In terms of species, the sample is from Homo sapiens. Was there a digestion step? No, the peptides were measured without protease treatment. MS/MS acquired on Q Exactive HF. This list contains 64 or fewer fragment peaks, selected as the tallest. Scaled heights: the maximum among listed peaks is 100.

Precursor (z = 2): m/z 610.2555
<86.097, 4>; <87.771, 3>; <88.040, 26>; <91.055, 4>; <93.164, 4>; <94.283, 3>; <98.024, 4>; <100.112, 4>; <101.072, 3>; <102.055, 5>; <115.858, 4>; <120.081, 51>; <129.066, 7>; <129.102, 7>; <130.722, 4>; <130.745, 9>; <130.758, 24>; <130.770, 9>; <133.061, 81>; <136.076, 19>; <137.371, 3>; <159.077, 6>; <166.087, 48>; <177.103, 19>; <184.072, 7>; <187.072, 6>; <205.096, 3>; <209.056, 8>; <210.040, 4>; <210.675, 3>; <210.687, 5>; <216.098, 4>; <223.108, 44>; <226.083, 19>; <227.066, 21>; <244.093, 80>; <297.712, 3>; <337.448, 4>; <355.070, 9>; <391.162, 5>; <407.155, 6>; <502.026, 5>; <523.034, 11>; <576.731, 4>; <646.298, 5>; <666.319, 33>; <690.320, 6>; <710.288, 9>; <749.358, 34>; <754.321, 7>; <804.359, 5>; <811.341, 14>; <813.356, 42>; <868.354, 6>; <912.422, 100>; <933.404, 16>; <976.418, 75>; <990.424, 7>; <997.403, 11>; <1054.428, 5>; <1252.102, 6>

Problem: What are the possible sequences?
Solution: DQYM(+15.99)RTGEGF (99%)

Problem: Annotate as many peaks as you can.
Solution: y1 (166.087); y2 (223.108); y6 (666.319); y7 (813.356); y8 (976.418); b2 (244.093); b3 (407.155); b5 (710.288); b6 (811.341); b7 (868.354); b8 (997.403); b9 (1054.428); y2-H2O (205.096); y4-H2O (391.162); y7-CH4SO (749.358); y8-CH4SO (912.422); b2-H2O (226.083); b2-NH3 (227.066); b5-CH4SO (646.298); b7-CH4SO (804.359); b8-CH4SO (933.404); b9-CH4SO (990.424); a1 (88.040); a2 (216.098); int(TG) (159.077); int(GE) (187.072); Q immonium (101.072); E immonium (102.055); F immonium (120.081); Y immonium (136.076)

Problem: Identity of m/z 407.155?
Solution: You are looking at b3 at m/z 407.155, which corresponds to the first 3 residues (DQY), charge 1+.

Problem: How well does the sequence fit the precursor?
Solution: Theory gives m/z 610.2560; the error is then -0.9 ppm.

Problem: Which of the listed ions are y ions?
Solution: y1, y2, y6, y7 and y8.